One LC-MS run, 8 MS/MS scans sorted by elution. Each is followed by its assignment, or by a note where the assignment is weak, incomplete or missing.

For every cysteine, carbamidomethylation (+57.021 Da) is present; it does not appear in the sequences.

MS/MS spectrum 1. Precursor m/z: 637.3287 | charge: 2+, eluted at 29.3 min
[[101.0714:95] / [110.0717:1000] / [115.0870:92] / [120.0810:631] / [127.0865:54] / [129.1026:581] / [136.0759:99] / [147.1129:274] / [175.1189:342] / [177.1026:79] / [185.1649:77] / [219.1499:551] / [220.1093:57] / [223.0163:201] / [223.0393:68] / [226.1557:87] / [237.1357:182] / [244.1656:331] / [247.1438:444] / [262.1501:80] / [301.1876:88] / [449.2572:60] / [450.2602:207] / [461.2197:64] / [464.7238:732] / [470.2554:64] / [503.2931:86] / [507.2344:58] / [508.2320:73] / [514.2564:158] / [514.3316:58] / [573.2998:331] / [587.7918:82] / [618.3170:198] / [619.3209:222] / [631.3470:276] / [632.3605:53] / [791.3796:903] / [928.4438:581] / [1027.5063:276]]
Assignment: VFVHCQAGISR
Chance of being right: 0.99
Peak identities:
101.0714 imm(Q)
110.0717 imm(H)
120.0810 imm(F)
175.1189 y1
219.1499 a2
237.1357 internal-VH
247.1438 b2
262.1501 y2
464.7238 y8++
503.2931 y5
514.2564 y9++
587.7918 y10++
631.3470 y6
791.3796 y7
928.4438 y8
1027.5063 y9

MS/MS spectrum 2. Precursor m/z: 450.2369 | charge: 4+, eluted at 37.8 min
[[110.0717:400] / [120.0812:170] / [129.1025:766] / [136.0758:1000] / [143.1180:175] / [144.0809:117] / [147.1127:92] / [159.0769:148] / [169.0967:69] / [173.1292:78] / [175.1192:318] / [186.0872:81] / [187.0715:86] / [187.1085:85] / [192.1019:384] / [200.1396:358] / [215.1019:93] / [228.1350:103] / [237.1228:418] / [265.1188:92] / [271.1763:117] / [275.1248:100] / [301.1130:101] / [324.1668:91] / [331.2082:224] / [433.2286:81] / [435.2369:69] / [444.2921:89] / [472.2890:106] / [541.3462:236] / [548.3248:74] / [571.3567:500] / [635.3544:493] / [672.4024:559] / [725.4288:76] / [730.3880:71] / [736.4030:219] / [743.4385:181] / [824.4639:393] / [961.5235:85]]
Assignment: VDAN(+0.98)ISVHHPGEPLGVR
Chance of being right: 0.90
Peak identities:
110.0717 imm(H)
175.1192 y1
187.1085 a2
215.1019 b2
271.1763 y5++
324.1668 internal-SVH
331.2082 y3
444.2921 y4
541.3462 y5
824.4639 y8
961.5235 y9

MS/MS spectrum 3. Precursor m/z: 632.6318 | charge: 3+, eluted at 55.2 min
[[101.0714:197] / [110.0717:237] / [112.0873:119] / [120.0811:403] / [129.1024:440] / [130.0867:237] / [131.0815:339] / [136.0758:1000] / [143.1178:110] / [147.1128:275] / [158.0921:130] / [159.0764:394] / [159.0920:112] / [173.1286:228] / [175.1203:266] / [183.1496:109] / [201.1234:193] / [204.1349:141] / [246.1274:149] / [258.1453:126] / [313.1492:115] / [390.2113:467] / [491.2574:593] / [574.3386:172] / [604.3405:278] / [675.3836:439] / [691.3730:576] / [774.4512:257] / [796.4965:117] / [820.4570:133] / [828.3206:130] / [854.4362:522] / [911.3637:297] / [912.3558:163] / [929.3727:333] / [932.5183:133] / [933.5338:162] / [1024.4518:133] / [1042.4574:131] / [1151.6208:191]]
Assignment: N(+0.98)AFHQNDTIYSLTSAGR
Chance of being right: 0.35
Close rivals: NAFHQN(+0.98)DTIYSLTSAGR - 0.25; NAFHENDTIYSLTSAGR - 0.15; NAFHQ(+0.98)NDTIYSLTSAGR - 0.15
Peak identities for the first candidate:
101.0714 imm(Q)
110.0717 imm(H)
112.0873 imm(R-NH3)
120.0811 imm(F)
136.0758 imm(Y)
158.0921 y1-NH3
159.0764 a2
173.1286 internal-SL-CO
175.1203 y1
201.1234 internal-SL
390.2113 y4
491.2574 y5
604.3405 y6
691.3730 y7
828.3206 b7
854.4362 y8
911.3637 b8-H2O
912.3558 b8-NH3
929.3727 b8
1024.4518 b9-H2O
1042.4574 b9

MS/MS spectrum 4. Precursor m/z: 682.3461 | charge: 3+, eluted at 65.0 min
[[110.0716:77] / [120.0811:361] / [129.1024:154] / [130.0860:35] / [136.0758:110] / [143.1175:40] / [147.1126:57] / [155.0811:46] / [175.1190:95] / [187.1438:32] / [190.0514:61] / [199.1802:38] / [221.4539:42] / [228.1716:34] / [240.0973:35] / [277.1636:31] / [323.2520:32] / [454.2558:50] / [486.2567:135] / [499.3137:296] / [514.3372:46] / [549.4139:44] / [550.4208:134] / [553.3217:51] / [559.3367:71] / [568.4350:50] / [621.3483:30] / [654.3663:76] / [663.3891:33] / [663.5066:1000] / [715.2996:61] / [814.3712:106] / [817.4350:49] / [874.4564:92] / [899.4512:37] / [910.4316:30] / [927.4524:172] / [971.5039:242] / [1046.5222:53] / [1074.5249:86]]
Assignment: (+43.01)-AEAERDVLFPGYTHLQR
Chance of being right: 0.99
Peak identities:
110.0716 imm(H)
120.0811 imm(F)
136.0758 imm(Y)
155.0811 internal-PG
175.1190 y1
277.1636 y4++
486.2567 y8++
553.3217 y4
654.3663 y5
715.2996 b6
814.3712 b7
817.4350 y6
874.4564 y7
910.4316 b8-NH3
927.4524 b8
971.5039 y8
1046.5222 a9
1074.5249 b9

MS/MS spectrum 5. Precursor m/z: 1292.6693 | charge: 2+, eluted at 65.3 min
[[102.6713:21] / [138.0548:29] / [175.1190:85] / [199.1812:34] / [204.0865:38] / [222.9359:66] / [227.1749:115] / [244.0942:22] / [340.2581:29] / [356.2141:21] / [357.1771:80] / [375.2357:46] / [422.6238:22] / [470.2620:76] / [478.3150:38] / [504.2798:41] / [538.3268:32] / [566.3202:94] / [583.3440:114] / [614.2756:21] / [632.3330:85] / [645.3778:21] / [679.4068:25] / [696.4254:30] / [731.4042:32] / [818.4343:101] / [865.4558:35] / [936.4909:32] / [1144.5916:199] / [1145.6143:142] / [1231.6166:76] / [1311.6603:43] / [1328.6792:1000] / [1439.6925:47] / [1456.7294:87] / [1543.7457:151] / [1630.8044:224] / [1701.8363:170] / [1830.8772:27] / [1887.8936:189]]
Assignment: ILLENLGEASSQPSPTQSVQETVR at M+1
Chance of being right: 0.90
Peak identities:
175.1190 y1
199.1812 a2
227.1749 b2
244.0942 internal-EN
340.2581 b3
356.2141 internal-LLE
357.1771 internal-LEN
375.2357 y3
470.2620 internal-LLEN
504.2798 y4
566.3202 b5-NH3
583.3440 b5
632.3330 y5
679.4068 b6-NH3
696.4254 b6
731.4042 y6
818.4343 y7
865.4558 b8-NH3
936.4909 b9-NH3
1144.5916 y10
1231.6166 y11
1311.6603 y12-NH3
1328.6792 y12
1439.6925 y13-NH3
1456.7294 y13
1543.7457 y14
1630.8044 y15
1701.8363 y16
1830.8772 y17
1887.8936 y18

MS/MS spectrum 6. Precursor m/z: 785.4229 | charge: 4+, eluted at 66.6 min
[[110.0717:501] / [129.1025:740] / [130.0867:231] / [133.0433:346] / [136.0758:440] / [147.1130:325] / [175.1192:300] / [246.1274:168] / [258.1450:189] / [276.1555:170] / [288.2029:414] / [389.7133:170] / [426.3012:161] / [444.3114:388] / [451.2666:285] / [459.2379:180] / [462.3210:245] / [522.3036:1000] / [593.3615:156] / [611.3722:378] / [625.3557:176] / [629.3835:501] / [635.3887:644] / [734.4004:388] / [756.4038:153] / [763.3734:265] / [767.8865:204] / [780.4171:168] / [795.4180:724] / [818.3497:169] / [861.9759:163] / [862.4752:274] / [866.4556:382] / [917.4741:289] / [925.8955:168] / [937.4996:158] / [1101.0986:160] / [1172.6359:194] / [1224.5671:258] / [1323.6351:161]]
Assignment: SNKPIHTIILNPHVHLVGDDAACIAYIR at M+1
Chance of being right: 0.90
Peak identities:
110.0717 imm(H)
133.0433 imm(C(cam))
136.0758 imm(Y)
175.1192 y1
288.2029 y2
389.7133 b7++
451.2666 y3
522.3036 y4
635.3887 y5
734.4004 b20+++
795.4180 y6
866.4556 y7
937.4996 y8
1101.0986 b20++
1224.5671 y11
1323.6351 y12

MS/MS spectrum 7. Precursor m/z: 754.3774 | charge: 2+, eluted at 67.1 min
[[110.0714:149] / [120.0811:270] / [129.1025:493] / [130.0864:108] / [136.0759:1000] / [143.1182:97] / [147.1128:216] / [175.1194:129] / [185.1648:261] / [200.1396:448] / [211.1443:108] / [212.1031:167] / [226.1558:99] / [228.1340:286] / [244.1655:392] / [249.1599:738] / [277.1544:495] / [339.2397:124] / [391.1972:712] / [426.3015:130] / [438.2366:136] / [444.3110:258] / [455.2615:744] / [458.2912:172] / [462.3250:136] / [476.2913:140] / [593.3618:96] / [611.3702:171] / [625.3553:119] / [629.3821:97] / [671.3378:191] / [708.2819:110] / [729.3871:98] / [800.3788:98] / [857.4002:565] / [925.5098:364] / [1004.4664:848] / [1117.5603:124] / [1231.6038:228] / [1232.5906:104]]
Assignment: YLNIFGESQ(+0.98)PNPK
Chance of being right: 0.99
Peak identities:
120.0811 imm(F)
129.1025 y1-H2O
130.0864 y1-NH3
136.0759 imm(Y)
147.1128 y1
200.1396 internal-LN-CO
212.1031 internal-PN
226.1558 y2-H2O
228.1340 internal-LN
244.1655 y2
249.1599 a2
277.1544 b2
391.1972 b3
438.2366 y4-NH3
455.2615 y4
671.3378 y6
800.3788 y7
857.4002 y8
1004.4664 y9
1117.5603 y10
1231.6038 y11

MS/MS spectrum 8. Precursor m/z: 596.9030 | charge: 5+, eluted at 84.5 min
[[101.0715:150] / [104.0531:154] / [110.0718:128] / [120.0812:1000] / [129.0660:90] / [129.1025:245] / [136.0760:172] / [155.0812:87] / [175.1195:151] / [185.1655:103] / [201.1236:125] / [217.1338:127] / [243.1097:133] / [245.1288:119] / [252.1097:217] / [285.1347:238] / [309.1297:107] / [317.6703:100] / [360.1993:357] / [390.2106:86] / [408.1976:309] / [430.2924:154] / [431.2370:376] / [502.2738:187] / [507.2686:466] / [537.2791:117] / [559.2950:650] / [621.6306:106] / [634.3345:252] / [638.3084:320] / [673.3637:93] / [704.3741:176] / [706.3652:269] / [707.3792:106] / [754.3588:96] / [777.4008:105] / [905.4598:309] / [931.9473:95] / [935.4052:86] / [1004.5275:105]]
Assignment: NHGVVMPDANKENTLNQLVGAAFGAAGQR at M+1
Chance of being right: 0.90
Peak identities:
101.0715 imm(Q)
104.0531 imm(M)
110.0718 imm(H)
120.0812 imm(F)
129.0660 internal-GA
175.1195 y1
243.1097 internal-NQ
252.1097 b2
309.1297 b3
360.1993 y3
408.1976 b4
431.2370 y4
502.2738 y5
507.2686 b5
559.2950 y6
621.6306 b17+++
638.3084 b6
706.3652 y7
754.3588 b14++
777.4008 y8
905.4598 y10
931.9473 b17++
1004.5275 y11

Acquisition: The sample material stems from Homo sapiens. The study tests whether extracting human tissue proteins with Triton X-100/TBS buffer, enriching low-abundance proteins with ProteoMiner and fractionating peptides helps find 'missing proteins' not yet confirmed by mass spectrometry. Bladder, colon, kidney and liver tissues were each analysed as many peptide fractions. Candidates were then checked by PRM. Recorded for this sample: material: liver tissue; method: LC-MS/MS, Q Exactive HF. Protease used: trypsin. Precursor fragmentation: HCD.